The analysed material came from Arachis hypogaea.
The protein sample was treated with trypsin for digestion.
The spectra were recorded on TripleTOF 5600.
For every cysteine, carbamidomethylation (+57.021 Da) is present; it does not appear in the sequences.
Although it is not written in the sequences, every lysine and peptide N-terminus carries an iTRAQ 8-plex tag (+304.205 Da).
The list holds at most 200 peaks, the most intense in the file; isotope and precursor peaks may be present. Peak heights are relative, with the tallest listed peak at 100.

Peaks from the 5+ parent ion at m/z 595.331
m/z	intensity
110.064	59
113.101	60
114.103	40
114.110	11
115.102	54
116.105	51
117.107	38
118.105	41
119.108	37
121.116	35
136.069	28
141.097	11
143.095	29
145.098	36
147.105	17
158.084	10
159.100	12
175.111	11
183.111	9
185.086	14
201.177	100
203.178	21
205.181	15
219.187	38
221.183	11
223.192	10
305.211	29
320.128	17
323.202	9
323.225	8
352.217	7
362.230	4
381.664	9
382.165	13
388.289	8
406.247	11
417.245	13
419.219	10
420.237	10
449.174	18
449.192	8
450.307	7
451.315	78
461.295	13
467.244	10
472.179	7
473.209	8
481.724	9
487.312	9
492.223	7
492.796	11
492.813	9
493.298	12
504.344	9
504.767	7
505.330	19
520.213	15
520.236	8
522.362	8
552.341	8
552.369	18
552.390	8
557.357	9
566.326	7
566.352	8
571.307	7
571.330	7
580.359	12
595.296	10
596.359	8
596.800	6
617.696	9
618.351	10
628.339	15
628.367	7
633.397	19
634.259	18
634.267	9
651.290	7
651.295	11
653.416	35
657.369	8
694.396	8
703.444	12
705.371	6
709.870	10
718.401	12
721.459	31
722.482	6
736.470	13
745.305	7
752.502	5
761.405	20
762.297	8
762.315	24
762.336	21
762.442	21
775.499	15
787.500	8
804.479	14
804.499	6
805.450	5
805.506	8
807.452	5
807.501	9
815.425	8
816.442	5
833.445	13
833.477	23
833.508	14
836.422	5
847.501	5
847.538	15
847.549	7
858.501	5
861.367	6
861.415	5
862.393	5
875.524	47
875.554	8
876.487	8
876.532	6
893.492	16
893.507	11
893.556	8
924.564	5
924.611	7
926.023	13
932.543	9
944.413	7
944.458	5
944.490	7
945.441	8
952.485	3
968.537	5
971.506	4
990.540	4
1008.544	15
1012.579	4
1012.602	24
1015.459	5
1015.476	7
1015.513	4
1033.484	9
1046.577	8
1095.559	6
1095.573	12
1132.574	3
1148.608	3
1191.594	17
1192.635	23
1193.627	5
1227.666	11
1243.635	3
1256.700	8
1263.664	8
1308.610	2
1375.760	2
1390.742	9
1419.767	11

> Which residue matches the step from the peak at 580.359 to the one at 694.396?
With a residue mass of 114.043, asparagine (N) matches the gap of 114.037.

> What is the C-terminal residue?
It is lysine (K).

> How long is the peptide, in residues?
It has 17 residues.

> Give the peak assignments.
114.103,reporter
114.110,reporter
115.102,reporter
116.105,reporter
117.107,reporter
118.105,reporter
119.108,reporter
121.116,reporter
305.211,cleaved tag
352.217,b3++
451.315,y1
571.307,b7++
580.359,y2
628.339,b8++
694.396,y3
703.444,b3
709.870,b9++
804.479,b4
805.450,y4-H2O
858.501,b5-NH3
875.524,b5
876.487,y5-H2O
876.532,b5 13C
926.023,b10++
1012.602,b6
1191.594,y15-NH3++

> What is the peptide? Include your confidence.
RIETAHENYKVEAENEK
ID confidence: 99%

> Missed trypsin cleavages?
2 (after R1 and K10).

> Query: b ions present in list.
b3, b4, b5, b6, b7, b8, b9 and b10.

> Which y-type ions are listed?
y1, y2 and y3.

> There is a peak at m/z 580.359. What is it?
The ion y2 gives the peak at m/z 580.359; it corresponds to the last 2 residues (EK), charge 1+.